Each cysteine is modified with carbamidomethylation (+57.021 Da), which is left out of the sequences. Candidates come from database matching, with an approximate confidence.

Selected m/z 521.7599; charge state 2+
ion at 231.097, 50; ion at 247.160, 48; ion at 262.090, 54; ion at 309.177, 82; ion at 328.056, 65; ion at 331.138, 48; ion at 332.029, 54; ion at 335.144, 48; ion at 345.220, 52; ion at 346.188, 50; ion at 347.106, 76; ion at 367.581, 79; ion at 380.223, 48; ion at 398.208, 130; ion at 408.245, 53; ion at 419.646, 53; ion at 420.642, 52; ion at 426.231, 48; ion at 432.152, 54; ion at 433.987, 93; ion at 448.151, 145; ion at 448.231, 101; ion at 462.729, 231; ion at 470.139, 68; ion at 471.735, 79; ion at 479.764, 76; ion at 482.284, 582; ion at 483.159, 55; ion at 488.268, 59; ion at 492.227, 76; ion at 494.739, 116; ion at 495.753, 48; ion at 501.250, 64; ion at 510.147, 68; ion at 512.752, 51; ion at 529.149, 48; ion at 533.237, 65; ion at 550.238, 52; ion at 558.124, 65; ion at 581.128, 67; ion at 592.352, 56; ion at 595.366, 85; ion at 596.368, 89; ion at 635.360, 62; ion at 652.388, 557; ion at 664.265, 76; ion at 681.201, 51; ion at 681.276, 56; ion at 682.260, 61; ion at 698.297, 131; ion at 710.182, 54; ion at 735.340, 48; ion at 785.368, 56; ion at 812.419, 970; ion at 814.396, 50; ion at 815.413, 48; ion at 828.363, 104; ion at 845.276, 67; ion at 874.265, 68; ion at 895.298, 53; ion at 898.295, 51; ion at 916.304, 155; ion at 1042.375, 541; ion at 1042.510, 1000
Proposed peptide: TECGIHVAR - high, 99%
PTMs: only the fixed ones; Monoisotopic mass: 1041.5026 Da; Explained intensity: 47%; Cleavages seen: 5 of 8; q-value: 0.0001; Source protein: Adenosine 5'-phosphosulfate reductase (cysH, A0A0H3C7B1); Taxon: Caulobacter vibrioides; Measured neutral mass: 1041.505 Da; Stretches of unproven order: T1-E2, V7-R9
Fragment ions:
| m/z | ion |
|---|---|
| 231.097 | b2 |
| 345.220 | y3 |
| 448.151 | b4 |
| 482.284 | y4 |
| 512.752 | parent-H2O^2 |
| 595.366 | y5 |
| 635.360 | y6-NH3 |
| 652.388 | y6 |
| 698.297 | b6 |
| 812.419 | y7 |
| 1042.510 | parent |

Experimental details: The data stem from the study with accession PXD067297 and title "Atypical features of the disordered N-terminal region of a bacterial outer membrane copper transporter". The sample analysed here came from Caulobacter vibrioides NA1000. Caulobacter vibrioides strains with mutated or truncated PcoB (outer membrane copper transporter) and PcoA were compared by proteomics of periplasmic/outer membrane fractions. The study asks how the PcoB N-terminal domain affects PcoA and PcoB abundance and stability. The sample: strain: NA1000; medium: PYE. Protease for the digest: trypsin. The instrument used was timsTOF Pro.